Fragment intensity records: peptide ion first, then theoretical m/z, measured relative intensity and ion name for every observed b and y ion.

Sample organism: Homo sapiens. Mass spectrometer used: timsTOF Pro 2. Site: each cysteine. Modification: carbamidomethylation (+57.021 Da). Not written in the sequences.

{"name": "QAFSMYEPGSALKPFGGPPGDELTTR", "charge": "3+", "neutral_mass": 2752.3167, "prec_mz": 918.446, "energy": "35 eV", "peak_mz": [1410.67, 1343.66, 1290.11, 1282.58, 1277.62, 1204.08, 1160.57, 1099.54, 1098.46, 1095.05, 1068.00, 1042.52, 1013.52, 985.49, 981.97, 954.40, 948.99, 933.45, 888.44, 871.96, 857.35, 828.44, 827.90, 791.39, 736.38, 728.31, 672.33, 619.34, 565.24, 550.27, 521.76, 493.25, 434.20, 377.21, 347.17, 200.10], "intensity": [8, 48, 56, 58, 52, 39, 31, 27, 45, 72, 38, 45, 44, 34, 25, 48, 100, 10, 31, 50, 57, 54, 28, 36, 68, 30, 90, 48, 23, 65, 40, 57, 44, 35, 48, 79], "assignment": ["b13", "y13", "b25 2+", "b12", "y24 2+", "y23 2+", "y22 2+", "y11", "b10", "y21 2+", "b21 2+", "y10", "y20 2+", "y9", "b19 2+", "b8", "y19 2+", "b18 2+", "y8", "y17 2+", "b7", "y16 2+", "b15 2+", "y7", "y14 2+", "b6", "y13 2+", "y5", "b5", "y11 2+", "y10 2+", "y9 2+", "b4", "y3", "b3", "b2"]}

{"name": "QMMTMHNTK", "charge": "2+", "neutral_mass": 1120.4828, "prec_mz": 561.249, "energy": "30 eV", "peak_mz": [993.43, 975.38, 874.34, 862.39, 760.29, 731.35, 630.30, 499.26, 492.19, 391.15, 362.20, 260.11, 248.16], "intensity": [30, 11, 11, 100, 5, 73, 55, 53, 12, 20, 56, 8, 24], "assignment": ["y8", "b8", "b7", "y7", "b6", "y6", "y5", "y4", "b4", "b3", "y3", "b2", "y2"]}

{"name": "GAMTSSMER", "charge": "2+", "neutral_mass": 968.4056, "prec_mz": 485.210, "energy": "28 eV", "peak_mz": [912.39, 841.35, 795.30, 710.31, 609.27, 522.23, 448.19, 435.20, 361.15, 304.16, 260.11], "intensity": [3, 27, 4, 100, 89, 18, 4, 6, 9, 4, 7], "assignment": ["y8", "y7", "b8", "y6", "y5", "y4", "b5", "y3", "b4", "y2", "b3"]}

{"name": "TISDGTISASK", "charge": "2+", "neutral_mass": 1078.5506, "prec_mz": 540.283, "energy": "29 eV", "peak_mz": [978.51, 865.43, 778.39, 775.38, 663.37, 606.35, 505.30, 392.21, 305.18, 302.17], "intensity": [3, 100, 8, 7, 28, 27, 18, 32, 11, 17], "assignment": ["y10", "y9", "y8", "b8", "y7", "y6", "y5", "y4", "y3", "b3"]}

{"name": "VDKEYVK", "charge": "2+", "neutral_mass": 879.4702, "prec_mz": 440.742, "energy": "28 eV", "peak_mz": [781.41, 734.37, 666.38, 635.30, 538.29, 472.24, 409.24, 343.20, 246.18], "intensity": [100, 16, 27, 24, 36, 23, 34, 13, 23], "assignment": ["y6", "b6", "y5", "b5", "y4", "b4", "y3", "b3", "y2"]}

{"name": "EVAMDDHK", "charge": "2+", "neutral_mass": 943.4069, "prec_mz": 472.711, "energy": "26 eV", "peak_mz": [815.37, 798.31, 716.30, 645.27, 514.23, 399.20, 284.17, 229.12], "intensity": [23, 54, 84, 74, 100, 91, 38, 62], "assignment": ["y7", "b7", "y6", "y5", "y4", "y3", "y2", "b2"]}

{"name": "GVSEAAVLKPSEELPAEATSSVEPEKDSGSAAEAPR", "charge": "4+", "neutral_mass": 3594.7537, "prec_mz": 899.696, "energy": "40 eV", "peak_mz": [1578.84, 1410.75, 1371.14, 1297.66, 1168.62, 1141.57, 1093.51, 1088.53, 1044.99, 1009.47, 960.44, 944.95, 940.49, 909.43, 889.96, 858.91, 855.49, 854.44, 845.41, 815.39, 789.92, 758.38, 727.40, 722.34, 705.88, 701.36, 657.82, 649.34, 614.33, 614.31, 543.29, 515.25, 472.25, 444.21, 244.13], "intensity": [20, 9, 24, 18, 51, 18, 75, 9, 36, 100, 57, 63, 45, 60, 51, 54, 26, 40, 24, 54, 8, 38, 65, 64, 55, 44, 44, 60, 57, 39, 50, 55, 45, 53, 60], "assignment": ["b16", "b14", "y27 2+", "b13", "b12", "b23 2+", "y22 2+", "y11", "y21 2+", "y20 2+", "y10", "y19 2+", "b19 2+", "y18 2+", "b18 2+", "y17 2+", "b9", "b17 2+", "y9", "y16 2+", "b16 2+", "y8", "b8", "y14 2+", "b14 2+", "y7", "y13 2+", "b13 2+", "y6", "b7", "y5", "b6", "y4", "b5", "b3"]}

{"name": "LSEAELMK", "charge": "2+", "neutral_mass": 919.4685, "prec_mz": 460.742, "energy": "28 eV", "peak_mz": [807.39, 720.36, 591.32, 530.25, 520.28, 391.24, 278.15], "intensity": [75, 43, 59, 66, 33, 80, 100], "assignment": ["y7", "y6", "y5", "b5", "y4", "y3", "y2"]}

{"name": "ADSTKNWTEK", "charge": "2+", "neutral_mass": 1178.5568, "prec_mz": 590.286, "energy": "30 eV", "peak_mz": [1033.46, 993.50, 906.47, 805.42, 803.37, 677.33, 617.29, 563.28, 503.25, 377.20, 276.16], "intensity": [11, 92, 63, 60, 39, 30, 49, 81, 25, 69, 100], "assignment": ["b9", "y8", "y7", "y6", "b7", "y5", "b6", "y4", "b5", "y3", "y2"]}

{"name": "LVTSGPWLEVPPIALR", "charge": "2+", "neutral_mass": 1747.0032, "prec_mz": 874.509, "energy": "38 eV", "peak_mz": [1535.86, 1290.76, 1082.59, 1007.62, 983.52, 894.54, 854.48, 765.50, 666.43, 569.38, 555.31, 458.26, 359.24, 314.21], "intensity": [14, 14, 7, 22, 26, 42, 22, 41, 100, 24, 32, 53, 43, 29], "assignment": ["y14", "y11", "b10", "y9", "b9", "y8", "b8", "y7", "y6", "y5", "b6", "b5", "y3", "b3"]}

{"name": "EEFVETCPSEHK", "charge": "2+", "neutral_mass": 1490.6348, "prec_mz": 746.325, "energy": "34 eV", "peak_mz": [1233.56, 1086.49, 987.42, 895.35, 858.38, 757.33, 735.32, 634.27, 597.30, 505.23, 500.25, 406.16, 284.17, 259.09], "intensity": [10, 50, 95, 87, 95, 80, 58, 44, 59, 53, 71, 100, 37, 42], "assignment": ["y10", "y9", "y8", "b7", "y7", "y6", "b6", "b5", "y5", "b4", "y4", "b3", "y2", "b2"]}